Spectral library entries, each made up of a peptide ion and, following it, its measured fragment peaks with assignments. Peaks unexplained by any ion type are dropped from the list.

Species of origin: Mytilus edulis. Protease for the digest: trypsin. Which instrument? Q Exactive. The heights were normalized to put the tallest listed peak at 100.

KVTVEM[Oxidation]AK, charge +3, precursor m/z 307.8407
[72.081] 100 = imm(V)
[74.061] 7 = y1++
[84.045] 12 = imm(E-H2O)
[84.081] 74 = imm(K-NH3)
[102.055] 11 = imm(E)
[129.102] 39 = y1-H2O
[130.087] 6 = y1-NH3
[147.113] 20 = y1
[218.150] 19 = y2
[228.170] 6 = b2
[311.206] 8 = b3-H2O
[329.220] 23 = b3
[365.185] 8 = y3
[476.218] 7 = y4-H2O
[494.228] 5 = y4
Assignment confidence: 99%

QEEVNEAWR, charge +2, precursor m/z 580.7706
[84.045] 51 = imm(E-H2O)
[87.055] 3 = imm(N)
[101.071] 19 = a1
[102.055] 39 = imm(E)
[112.087] 4 = imm(R-NH3)
[158.092] 14 = y1-NH3
[159.091] 20 = imm(W)
[175.118] 51 = y1
[201.124] 12 = internal EV-CO
[211.107] 5 = internal EV-H2O
[229.116] 3 = internal EV
[230.113] 16 = a2
[240.097] 29 = b2-H2O
[241.081] 45 = b2-NH3
[244.092] 15 = internal NE
[258.108] 9 = b2
[315.129] 7 = internal NEA
[344.171] 11 = y2-NH3
[361.198] 20 = y2
[369.141] 18 = b3-H2O
[370.123] 20 = b3-NH3
[387.151] 6 = b3
[432.234] 41 = y3
[468.208] 8 = b4-H2O
[543.261] 7 = y4-H2O
[561.275] 28 = y4
[571.762] 72 = precursor-H2O++
[658.290] 18 = y5-NH3
[675.319] 100 = y5
[711.290] 9 = b6-H2O
[712.278] 6 = b6-NH3
[757.362] 3 = y6-NH3
[774.385] 54 = y6
[782.329] 6 = b7-H2O
[885.423] 6 = y7-H2O
[886.411] 7 = y7-NH3
[903.430] 68 = y7
[1032.470] 16 = y8
Assignment confidence: 99%

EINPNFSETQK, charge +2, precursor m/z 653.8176
[101.071] 24 = imm(Q)
[102.055] 18 = a1
[120.080] 11 = imm(F)
[129.102] 32 = y1-H2O
[130.086] 16 = y1-NH3
[147.113] 26 = y1
[212.102] 33 = internal NP
[215.138] 100 = a2
[225.122] 20 = b2-H2O
[228.133] 10 = internal IN
[243.133] 22 = b2
[258.144] 18 = y2-NH3
[275.170] 9 = y2
[339.164] 18 = b3-H2O
[357.176] 18 = b3
[359.169] 13 = internal PNF
[376.218] 23 = y3
[467.214] 11 = y8-NH3++
[475.730] 23 = y8++
[505.262] 15 = y4
[524.241] 9 = y9-NH3++
[575.245] 9 = internal PNFSE
[592.291] 45 = y5
[739.360] 36 = y6
[853.399] 28 = y7
[933.426] 10 = y8-NH3
[950.455] 87 = y8
[1064.494] 21 = y9
Assignment confidence: 99%

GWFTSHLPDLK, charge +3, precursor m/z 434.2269
[110.071] 33 = imm(H)
[120.080] 100 = imm(F)
[129.102] 69 = y1-H2O
[130.086] 36 = y1-NH3
[147.112] 54 = y1
[159.090] 20 = imm(W)
[213.086] 19 = internal PD
[216.112] 93 = a2
[221.128] 15 = internal FT-CO
[223.154] 9 = internal HL-CO
[225.097] 25 = internal SH
[226.097] 6 = b2-H2O
[231.111] 8 = internal FT-H2O
[242.185] 11 = y2-H2O
[244.107] 43 = b2
[249.121] 7 = internal FT
[251.149] 16 = internal HL
[260.196] 86 = y2
[326.171] 9 = internal LPD
[338.181] 19 = internal SHL
[361.711] 9 = y6++
[375.222] 4 = y3
[439.225] 10 = internal TSHL
[455.748] 5 = y8++
[463.228] 8 = internal HLPD
[472.274] 42 = y4
[473.211] 16 = internal FTSH
[529.283] 7 = y9++
[585.359] 17 = y5
[809.450] 11 = y7
[910.499] 5 = y8
Assignment confidence: 99%

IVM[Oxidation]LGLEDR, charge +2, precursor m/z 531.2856
[84.045] 8 = imm(E-H2O)
[86.096] 100 = imm(L/I)
[88.039] 3 = imm(D)
[102.055] 5 = imm(E)
[158.092] 4 = y1-NH3
[175.118] 22 = y1
[185.164] 30 = a2
[213.159] 12 = b2
[290.144] 6 = y2
[360.195] 6 = b3
[589.292] 16 = y5
[702.375] 19 = y6
[785.415] 16 = y7-CH4SO
[849.408] 9 = y7
Assignment confidence: 98%